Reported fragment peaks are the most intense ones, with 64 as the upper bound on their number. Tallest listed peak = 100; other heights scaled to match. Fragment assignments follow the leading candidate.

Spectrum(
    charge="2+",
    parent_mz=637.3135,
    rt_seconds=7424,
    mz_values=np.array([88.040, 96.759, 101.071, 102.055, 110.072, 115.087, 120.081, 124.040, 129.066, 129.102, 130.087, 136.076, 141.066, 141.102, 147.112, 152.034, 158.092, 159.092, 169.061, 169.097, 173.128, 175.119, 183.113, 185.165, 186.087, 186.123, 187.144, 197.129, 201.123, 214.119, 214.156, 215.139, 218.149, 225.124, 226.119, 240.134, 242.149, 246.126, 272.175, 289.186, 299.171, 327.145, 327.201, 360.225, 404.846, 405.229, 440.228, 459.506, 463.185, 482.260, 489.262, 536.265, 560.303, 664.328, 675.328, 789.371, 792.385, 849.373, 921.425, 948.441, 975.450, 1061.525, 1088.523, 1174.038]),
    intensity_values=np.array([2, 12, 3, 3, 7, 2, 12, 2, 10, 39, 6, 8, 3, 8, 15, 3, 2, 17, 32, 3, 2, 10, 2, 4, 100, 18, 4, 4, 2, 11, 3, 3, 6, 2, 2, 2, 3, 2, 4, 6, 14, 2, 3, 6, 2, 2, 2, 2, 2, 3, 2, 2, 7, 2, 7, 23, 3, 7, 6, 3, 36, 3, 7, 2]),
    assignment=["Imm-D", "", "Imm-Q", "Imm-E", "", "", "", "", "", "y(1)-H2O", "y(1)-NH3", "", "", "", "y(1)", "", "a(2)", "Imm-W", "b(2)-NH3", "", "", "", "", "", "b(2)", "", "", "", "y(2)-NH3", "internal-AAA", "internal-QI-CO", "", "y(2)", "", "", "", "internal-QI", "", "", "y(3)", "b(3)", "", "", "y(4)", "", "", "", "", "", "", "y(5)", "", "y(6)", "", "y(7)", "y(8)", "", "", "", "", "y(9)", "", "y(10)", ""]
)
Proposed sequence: GQIWNDAEAAAK
Posterior probability: 0.99
Modifications: none
Formula: C55H84N16O19
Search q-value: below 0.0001
Observed mass: 1272.612 Da

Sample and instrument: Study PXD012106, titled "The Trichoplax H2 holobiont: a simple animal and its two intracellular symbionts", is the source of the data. Derived from Trichoplax sp. H2. Recorded for this sample: material: whole animals. The protein sample was treated with trypsin for digestion. Instrument = Q Exactive; fragmentation = HCD.